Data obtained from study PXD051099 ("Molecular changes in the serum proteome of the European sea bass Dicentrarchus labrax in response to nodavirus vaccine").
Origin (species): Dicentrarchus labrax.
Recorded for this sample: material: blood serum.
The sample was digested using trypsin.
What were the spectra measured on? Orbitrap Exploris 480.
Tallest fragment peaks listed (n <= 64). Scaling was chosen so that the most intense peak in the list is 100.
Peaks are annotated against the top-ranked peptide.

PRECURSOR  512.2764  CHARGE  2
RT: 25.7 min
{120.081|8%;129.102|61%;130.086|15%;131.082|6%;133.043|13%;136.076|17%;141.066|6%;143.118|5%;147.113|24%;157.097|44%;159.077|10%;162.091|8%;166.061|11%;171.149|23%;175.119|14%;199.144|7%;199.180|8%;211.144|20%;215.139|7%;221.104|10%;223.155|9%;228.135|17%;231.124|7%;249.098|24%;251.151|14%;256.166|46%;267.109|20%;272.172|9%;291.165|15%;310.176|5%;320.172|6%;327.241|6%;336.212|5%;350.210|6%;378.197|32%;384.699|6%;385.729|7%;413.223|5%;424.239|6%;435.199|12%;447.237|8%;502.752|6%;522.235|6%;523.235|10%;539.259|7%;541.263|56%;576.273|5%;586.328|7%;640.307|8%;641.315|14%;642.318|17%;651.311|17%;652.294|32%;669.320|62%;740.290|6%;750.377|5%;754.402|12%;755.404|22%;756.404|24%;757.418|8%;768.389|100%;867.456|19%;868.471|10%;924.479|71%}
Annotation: y1 (147.113); y3 (291.165); y4 (378.197); y5 (541.263); y6 (669.320); y7 (768.389); y7++ (384.699); y8 (867.456); y9 (924.479); b2 (157.097); b3 (256.166); y1-NH3 (130.086); y6-H2O (651.311); y6-NH3 (652.294); y7-H2O (750.377); a2 (129.102); internal-VV-CO (171.149); internal-VV (199.144); internal-VQ (228.135); immonium Y (136.076)
Possible peptides:
  VGVVQYSGSK, 99%
Matched intensity: 60%
Bond coverage: 8 of 9
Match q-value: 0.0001
Protein's organism: Dicentrarchus labrax
Residues whose order the peaks leave open: G8-S9